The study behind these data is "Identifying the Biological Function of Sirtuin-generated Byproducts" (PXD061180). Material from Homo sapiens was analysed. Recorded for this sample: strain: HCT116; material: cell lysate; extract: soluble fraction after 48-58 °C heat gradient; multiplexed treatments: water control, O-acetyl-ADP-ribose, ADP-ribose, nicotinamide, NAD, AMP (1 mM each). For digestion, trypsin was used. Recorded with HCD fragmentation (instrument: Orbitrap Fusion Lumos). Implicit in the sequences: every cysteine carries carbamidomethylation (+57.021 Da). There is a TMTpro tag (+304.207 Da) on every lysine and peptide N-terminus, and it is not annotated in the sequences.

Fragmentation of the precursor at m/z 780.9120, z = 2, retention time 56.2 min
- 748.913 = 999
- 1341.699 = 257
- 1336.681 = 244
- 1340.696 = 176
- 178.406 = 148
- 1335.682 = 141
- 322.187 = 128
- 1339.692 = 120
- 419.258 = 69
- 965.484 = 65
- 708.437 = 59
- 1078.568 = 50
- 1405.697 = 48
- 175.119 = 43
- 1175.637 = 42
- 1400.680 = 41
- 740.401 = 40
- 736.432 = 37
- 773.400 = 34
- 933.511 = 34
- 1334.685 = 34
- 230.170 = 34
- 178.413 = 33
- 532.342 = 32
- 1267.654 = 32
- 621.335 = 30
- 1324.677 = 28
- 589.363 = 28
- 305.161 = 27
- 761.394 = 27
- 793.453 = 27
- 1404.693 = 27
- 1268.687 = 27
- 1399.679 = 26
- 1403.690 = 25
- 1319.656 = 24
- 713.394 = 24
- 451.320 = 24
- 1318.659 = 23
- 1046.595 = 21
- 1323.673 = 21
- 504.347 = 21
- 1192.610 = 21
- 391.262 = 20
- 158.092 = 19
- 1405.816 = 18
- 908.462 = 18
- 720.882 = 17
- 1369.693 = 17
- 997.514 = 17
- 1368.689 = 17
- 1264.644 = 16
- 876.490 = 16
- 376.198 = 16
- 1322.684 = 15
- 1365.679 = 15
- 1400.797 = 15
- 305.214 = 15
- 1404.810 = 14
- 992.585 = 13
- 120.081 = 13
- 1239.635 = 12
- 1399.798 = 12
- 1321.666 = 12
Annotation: 175.119: y1; 322.187: y2; 621.335: y5; 419.258: b1; 532.342: b2; 589.363: b3; 736.432: b4; 793.453: b5; 997.514: b7; 1239.635: b9; 158.092: y1-NH3; 305.161: y2-NH3; 761.394: y7-CH4SO; 908.462: y8-CH4SO; 965.484: y9-CH4SO; 1078.568: y10-CH4SO; 876.490: b6-CH4SO; 933.511: b7-CH4SO; 1046.595: b8-CH4SO; 1175.637: b9-CH4SO; 1368.689: b10-H2O; 391.262: a1; 504.347: a2; 708.437: a4; 748.913: p-CH4SO^2+; 120.081: immonium F; 305.214: intact tag; 1369.693: b10-H2O M+1
Candidate peptides: {"NLGFGM[Oxidation]GIEFR": "very likely"}
Formula: C64[13C]7H110N16[15N]2O19S
Explained intensity: 51%
Protein match: FACT complex subunit SPT16 (SUPT16H, Q9Y5B9)
Species: Homo sapiens
Residues whose order the peaks leave open: I8-E9